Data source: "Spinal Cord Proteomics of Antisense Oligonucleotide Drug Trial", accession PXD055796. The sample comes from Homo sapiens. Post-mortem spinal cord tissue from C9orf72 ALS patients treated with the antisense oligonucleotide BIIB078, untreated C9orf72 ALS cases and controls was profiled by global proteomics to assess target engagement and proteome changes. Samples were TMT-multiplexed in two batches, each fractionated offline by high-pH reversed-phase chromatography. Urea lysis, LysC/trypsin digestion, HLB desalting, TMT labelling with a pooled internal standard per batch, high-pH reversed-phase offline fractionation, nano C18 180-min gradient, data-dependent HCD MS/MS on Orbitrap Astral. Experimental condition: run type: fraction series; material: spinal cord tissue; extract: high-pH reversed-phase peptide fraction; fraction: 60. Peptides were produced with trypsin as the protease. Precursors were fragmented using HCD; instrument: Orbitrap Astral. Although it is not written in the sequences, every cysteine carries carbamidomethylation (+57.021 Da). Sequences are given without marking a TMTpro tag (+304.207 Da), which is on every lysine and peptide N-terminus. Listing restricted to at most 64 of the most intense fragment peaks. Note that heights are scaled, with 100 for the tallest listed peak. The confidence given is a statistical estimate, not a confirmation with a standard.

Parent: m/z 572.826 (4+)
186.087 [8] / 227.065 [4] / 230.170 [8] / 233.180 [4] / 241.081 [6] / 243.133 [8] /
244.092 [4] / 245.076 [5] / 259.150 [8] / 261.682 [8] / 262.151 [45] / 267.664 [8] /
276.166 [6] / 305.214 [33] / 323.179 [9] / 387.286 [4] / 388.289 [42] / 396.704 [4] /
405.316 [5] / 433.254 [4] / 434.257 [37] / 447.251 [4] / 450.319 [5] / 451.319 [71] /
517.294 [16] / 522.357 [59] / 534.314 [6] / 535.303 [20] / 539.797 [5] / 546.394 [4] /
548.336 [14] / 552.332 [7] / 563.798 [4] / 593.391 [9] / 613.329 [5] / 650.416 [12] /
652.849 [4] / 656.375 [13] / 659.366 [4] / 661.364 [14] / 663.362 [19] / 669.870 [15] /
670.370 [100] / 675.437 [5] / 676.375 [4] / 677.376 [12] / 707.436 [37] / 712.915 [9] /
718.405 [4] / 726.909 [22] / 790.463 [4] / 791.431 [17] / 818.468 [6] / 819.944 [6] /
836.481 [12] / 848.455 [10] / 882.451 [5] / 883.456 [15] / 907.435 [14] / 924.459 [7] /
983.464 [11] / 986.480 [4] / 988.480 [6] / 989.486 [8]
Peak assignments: 186.09 = GGA internal; 227.07 = ED-H2O internal; 243.13 = LE internal; 244.09 = EGG internal; 245.08 = ED internal; 261.68 = y2^2; 305.21 = whole tag; 434.26 = b1; 451.32 = y1; 517.29 = b2-H2O; 522.36 = y2; 535.30 = b2; 546.39 = KL internal; 548.34 = DK internal; 593.39 = y3; 650.42 = y4; 659.37 = EDK-H2O internal; 661.36 = b6-H2O^2; 663.36 = b3; 670.37 = b6^2; 675.44 = KLE internal; 677.38 = EDK internal; 707.44 = y5; 718.41 = b7-NH3^2; 726.91 = b7^2; 790.46 = EDKL internal; 791.43 = b8^2; 818.47 = y6-H2O; 819.94 = b9^2; 836.48 = y6; 848.46 = b10^2; 907.44 = b5
Rank 1: ETQEDKLEGGAAK (0.99)
Modifications: only the fixed ones
Molecular formula: C80[13C]21H169N19[15N]6O33
Backbone bonds with an ion: 11 of 12
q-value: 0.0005
Protein: Band 4.1-like protein 2 (EPB41L2, O43491)
Residues: 179-191
Taxon: Homo sapiens